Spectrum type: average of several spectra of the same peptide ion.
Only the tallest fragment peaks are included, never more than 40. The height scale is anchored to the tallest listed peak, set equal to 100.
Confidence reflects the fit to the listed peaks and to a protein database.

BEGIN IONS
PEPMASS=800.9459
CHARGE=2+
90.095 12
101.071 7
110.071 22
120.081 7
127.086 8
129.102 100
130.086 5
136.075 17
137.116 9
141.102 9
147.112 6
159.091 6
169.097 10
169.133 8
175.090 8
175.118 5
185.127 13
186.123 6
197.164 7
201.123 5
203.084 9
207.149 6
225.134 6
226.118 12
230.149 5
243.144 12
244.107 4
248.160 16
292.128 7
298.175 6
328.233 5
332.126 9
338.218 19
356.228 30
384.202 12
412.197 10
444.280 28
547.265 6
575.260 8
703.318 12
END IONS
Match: GGKLPAGWYQVPVTK
Match probability: 0.90
Chemical formula: C76H117N19O19 | Calculated monoisotopic mass: 1599.8773 Da | Bond coverage: 5 of 14 | Protein match: TraK lipoprotein (traK, P41066) | Location: 150-164 | Species: Escherichia coli | Order not fixed by the main ion series: G1-K3, P5-V11, P12-V13
Identified fragments:
101.071: imm. Q
129.102: y1-H2O
130.086: y1-NH3
136.075: imm. Y
147.112: y1
159.091: imm. W
225.134: b3-H2O
226.118: b3-NH3
230.149: y2-H2O
243.144: b3
248.160: y2
298.175: internal PVT
328.233: a4
338.218: b4-H2O
356.228: b4
412.197: internal PAGW
444.280: y4
575.260: internal PAGWY
703.318: internal PAGWYQ

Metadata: Source species: Escherichia coli. How were the ions fragmented? By HCD.